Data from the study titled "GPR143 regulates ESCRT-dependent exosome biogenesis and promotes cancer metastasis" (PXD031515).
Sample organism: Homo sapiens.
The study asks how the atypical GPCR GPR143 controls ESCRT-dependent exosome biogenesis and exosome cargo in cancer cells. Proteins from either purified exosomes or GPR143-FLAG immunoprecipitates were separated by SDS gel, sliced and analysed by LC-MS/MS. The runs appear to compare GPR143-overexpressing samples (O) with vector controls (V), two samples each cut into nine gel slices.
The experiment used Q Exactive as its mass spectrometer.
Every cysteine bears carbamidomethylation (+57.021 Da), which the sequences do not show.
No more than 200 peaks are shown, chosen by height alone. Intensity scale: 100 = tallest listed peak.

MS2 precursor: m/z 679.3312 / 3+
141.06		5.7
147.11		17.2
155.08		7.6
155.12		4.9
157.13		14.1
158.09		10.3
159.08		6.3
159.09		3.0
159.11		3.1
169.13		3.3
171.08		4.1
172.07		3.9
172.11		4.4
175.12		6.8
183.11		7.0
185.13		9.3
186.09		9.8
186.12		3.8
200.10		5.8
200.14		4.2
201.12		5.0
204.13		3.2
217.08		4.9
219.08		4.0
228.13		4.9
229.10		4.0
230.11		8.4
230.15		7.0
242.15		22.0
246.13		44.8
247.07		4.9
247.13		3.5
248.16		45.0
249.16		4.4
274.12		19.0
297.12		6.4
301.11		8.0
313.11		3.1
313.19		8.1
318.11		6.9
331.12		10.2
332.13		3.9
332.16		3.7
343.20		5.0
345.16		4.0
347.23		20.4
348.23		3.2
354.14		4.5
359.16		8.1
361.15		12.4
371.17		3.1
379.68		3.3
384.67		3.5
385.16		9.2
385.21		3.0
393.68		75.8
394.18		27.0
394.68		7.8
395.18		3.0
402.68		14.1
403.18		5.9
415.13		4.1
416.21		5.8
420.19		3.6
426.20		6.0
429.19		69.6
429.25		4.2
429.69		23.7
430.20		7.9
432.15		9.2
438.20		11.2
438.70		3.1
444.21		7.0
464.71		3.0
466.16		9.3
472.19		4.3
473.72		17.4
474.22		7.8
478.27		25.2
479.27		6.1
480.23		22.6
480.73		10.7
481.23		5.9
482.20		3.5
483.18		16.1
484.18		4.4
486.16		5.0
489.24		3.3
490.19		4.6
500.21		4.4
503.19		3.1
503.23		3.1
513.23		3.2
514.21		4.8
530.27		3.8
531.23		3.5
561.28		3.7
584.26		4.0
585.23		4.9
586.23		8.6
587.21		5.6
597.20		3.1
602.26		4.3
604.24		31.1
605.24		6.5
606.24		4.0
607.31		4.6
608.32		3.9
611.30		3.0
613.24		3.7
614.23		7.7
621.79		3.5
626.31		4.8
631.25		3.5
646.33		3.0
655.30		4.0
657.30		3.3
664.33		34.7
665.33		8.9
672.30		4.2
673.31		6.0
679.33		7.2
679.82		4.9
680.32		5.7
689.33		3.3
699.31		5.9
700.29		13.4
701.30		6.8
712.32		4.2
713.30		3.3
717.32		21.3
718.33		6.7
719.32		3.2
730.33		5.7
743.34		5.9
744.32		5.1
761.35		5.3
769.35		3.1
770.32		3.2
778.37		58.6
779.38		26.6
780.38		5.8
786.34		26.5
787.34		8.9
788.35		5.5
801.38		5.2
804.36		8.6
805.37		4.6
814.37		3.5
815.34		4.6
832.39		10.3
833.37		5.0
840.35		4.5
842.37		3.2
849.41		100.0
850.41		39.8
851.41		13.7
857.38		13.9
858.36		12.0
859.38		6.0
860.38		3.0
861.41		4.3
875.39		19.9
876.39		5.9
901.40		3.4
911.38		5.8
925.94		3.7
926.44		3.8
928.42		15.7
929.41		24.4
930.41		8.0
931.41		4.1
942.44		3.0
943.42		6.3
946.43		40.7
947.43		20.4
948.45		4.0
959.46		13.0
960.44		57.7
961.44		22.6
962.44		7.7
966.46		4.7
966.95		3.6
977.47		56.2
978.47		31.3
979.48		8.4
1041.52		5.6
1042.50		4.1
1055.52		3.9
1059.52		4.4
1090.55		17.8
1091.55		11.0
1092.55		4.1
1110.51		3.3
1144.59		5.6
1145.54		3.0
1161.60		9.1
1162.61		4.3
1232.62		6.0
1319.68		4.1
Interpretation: CLSENISAAIQANGEMVTK (99%)
Modifications: only the fixed ones
Molecular formula: C83H142N24O31S2
Error: +0.2 ppm
Organism: Homo sapiens
Neutral mass: 2034.972 Da
Assignments: 147.11 is y1 +K, 248.16 is y2 +T, 347.23 is y3 +V, 478.27 is y4 +M, 607.31 is y5 +E, 664.33 is y6 +G, 778.37 is y7 +N, 849.41 is y8 +A, 977.47 is y9 +Q, 489.24 is y9^2+, 1090.55 is y10 +I, 1161.60 is y11 +A, 1232.62 is y12 +A, 274.12 is b2 +CL, 361.15 is b3 +S, 490.19 is b4 +E, 604.24 is b5 +N, 717.32 is b6 +I, 804.36 is b7 +S, 875.39 is b8 +A, 946.43 is b9 +A, 1059.52 is b10 +I, 230.15 is y2-H2O, 646.33 is y6-H2O, 761.35 is y7-NH3, 832.39 is y8-NH3, 959.46 is y9-H2O, 960.44 is y9-NH3, 480.23 is y9-H2O^2+, 472.19 is b4-H2O, 586.23 is b5-H2O, 587.21 is b5-NH3, 699.31 is b6-H2O, 700.29 is b6-NH3, 786.34 is b7-H2O, 857.38 is b8-H2O, 858.36 is b8-NH3, 928.42 is b9-H2O, 929.41 is b9-NH3, 246.13 is a2, 689.33 is a6, 679.33 is p^3+, 141.06 is internal-SA-H2O, 157.13 is internal-AI-CO, 158.09 is internal-AN-CO, 159.08 is internal-SA, 172.07 is internal-NG, 172.11 is internal-QA-CO, 183.11 is internal-LS-H2O, 185.13 is internal-AI, 186.09 is internal-AN, 200.10 is internal-QA, 200.14 is internal-NI-CO, 201.12 is internal-LS, 217.08 is internal-SE, 228.13 is internal-NI, 230.11 is internal-SAA, 242.15 is internal-IQ, 301.11 is internal-NGE, 313.11 is internal-SEN-H2O, 313.19 is internal-AIQ, 318.11 is internal-GEM, 331.12 is internal-SEN, 332.16 is internal-MVT, 343.20 is internal-ISAA, 371.17 is internal-QANG, 432.15 is internal-NGEM, 444.21 is internal-LSEN, 247.13 is a2 13C, 249.16 is y2 13C, 332.13 is internal-SEN 13C, 348.23 is y3 13C, 479.27 is y4 13C, 480.73 is y9-H2O^2+ 13C, 481.23 is y9-H2O^2+ 13C2, 605.24 is b5 13C, 606.24 is b5 13C2, 665.33 is y6 13C, 701.30 is b6-NH3 13C, 718.33 is b6 13C, 779.38 is y7 13C, 780.38 is y7 13C2, 787.34 is b7-H2O 13C, 788.35 is b7-H2O 13C2, 805.37 is b7 13C, 850.41 is y8 13C, 851.41 is y8 13C2, 859.38 is b8-NH3 13C, 860.38 is b8-NH3 13C2, 876.39 is b8 13C, 930.41 is b9-NH3 13C, 931.41 is b9-NH3 13C2, 947.43 is b9 13C, 948.45 is b9 13C2, 961.44 is y9-NH3 13C, 962.44 is y9-NH3 13C2, 978.47 is y9 13C, 979.48 is y9 13C2, 1091.55 is y10 13C, 1092.55 is y10 13C2, 1162.61 is y11 13C